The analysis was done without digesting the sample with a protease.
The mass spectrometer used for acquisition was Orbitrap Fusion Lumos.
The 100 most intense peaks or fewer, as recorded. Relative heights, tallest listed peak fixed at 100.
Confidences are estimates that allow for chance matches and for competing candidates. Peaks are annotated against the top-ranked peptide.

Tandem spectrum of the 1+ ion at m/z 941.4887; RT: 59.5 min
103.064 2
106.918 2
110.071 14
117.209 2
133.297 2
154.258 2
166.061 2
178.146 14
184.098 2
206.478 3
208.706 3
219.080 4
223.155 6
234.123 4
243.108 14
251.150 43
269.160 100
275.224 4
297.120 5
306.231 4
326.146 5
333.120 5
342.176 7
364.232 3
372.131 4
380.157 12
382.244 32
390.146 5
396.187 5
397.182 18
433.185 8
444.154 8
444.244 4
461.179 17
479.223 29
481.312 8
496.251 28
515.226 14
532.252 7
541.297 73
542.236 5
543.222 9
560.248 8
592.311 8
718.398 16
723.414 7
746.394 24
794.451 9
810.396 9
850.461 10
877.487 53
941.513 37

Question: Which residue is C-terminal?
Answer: That is leucine or isoleucine (L/I).

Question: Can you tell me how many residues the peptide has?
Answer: 9 residues in total.

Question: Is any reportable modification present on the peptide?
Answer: Yes; oxidation on M1.

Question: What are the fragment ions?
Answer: y2 (269.160) | y3 (382.244) | y4 (481.312) | y7 (723.414) | y8 (794.451) | b2 (219.080) | b3 (333.120) | b4 (390.146) | b5 (461.179) | b6 (560.248) | b8 (810.396) | y2-18 (251.150) | y3-18 (364.232) | b4-64 (326.146) | b4-18 (372.131) | b5-64 (397.182) | b5-17 (444.154) | b6-64 (496.251) | b6-18 (542.236) | b6-17 (543.222) | b8-64 (746.394) | a5 (433.185) | a6 (532.252) | prec-64 (877.487) | int(ANG) (243.108) | int(NGAV) (342.176) | immonium H (110.071)

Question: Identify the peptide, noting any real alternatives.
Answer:
1) M[Oxidation]ANGAVIHL	99%